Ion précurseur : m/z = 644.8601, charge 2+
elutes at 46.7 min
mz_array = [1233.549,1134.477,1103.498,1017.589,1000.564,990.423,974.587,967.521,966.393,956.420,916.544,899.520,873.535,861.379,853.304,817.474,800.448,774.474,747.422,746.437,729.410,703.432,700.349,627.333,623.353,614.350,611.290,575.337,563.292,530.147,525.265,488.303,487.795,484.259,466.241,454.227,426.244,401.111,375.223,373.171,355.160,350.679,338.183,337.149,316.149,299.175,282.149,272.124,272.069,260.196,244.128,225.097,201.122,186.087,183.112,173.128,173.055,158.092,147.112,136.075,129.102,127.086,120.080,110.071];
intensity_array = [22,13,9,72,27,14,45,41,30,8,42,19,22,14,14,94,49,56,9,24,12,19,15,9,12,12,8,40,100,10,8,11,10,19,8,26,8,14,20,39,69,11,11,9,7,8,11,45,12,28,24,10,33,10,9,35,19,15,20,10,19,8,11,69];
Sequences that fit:
* DGVTVAK[Carbamyl]SIDLK | 90%
Elemental formula: C55H97N15O20 | Calculated mass: 1287.7034 Da | Precursor error: +1.7 ppm | Cleavages seen: 10 of 11 | Observed mass: 1287.706 Da | Order not fixed by the main ion series: D1-G2
Fragment annotation: y1 at 147.112; y2 at 260.196; y3 at 375.223; y4 at 488.303; y5 at 575.337; y6 at 746.437; y7 at 817.474; y8 at 916.544; y9 at 1017.589; b2 at 173.055; b3 at 272.124; b4 at 373.171; y1-H2O at 129.102; y6-NH3 at 729.410; y7-NH3 at 800.448; y8-NH3 at 899.520; y9-NH3 at 1000.564; b4-H2O at 355.160; b5-H2O at 454.227; b6-H2O at 525.265; b11-NH3^2+ at 563.292; a3 at 244.128; int(VT-CO) at 173.128; int(VT-H2O) at 183.112; int(VT) at 201.122; int(SID) at 316.149

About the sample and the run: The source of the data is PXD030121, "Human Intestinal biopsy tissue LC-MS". The sample was taken from Homo sapiens. Experimental condition: material: colon biopsy tissue; clinical group: severe ulcerative colitis; treatment: none (no infliximab history). Digestion of the proteins employed trypsin. Spectra were recorded on Orbitrap Exploris 480 using HCD fragmentation.